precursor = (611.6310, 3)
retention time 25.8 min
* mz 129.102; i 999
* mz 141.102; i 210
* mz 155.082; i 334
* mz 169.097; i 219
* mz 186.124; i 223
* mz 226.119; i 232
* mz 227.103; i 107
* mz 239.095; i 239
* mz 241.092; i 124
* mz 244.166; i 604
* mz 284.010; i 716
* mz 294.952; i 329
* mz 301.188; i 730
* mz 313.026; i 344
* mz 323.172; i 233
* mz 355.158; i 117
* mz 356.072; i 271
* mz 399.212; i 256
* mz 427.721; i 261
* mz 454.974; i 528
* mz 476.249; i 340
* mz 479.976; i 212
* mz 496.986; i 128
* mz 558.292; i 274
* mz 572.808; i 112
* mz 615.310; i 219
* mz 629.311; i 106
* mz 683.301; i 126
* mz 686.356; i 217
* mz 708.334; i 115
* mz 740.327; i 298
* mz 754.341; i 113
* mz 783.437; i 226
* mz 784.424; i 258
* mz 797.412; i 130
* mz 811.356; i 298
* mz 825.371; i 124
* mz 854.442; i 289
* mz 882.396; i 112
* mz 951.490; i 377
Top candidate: [Carbamidomethyl]-APEQEQAAPGPAAGGEAPK
ID confidence: 0.45
Close rivals: APE[Carbamidomethyl]QEQAAPGPAAGGEAPK (confidence 0.20)
Too few site-determining ions to place the modification firmly.
Annotated peaks for the first candidate: 129.102: y1-H2O | 226.119: b2 | 244.166: y2 | 323.172: internal APGP | 355.158: b3 | 399.212: y9²⁺ | 427.721: y10²⁺ | 476.249: y11²⁺ | 558.292: y6 | 683.301: internal PEQEQA | 740.327: b6 | 797.412: y9 | 811.356: b7 | 854.442: y10 | 882.396: b8 | 951.490: y11

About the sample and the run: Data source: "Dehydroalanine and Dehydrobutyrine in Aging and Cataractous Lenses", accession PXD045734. Taxonomy: Homo sapiens. Recorded for this sample: material: lens fiber cells; extract: urea-insoluble fraction; lens region: cortex. The enzyme used for digestion was trypsin. Spectra were recorded on Q Exactive using HCD fragmentation.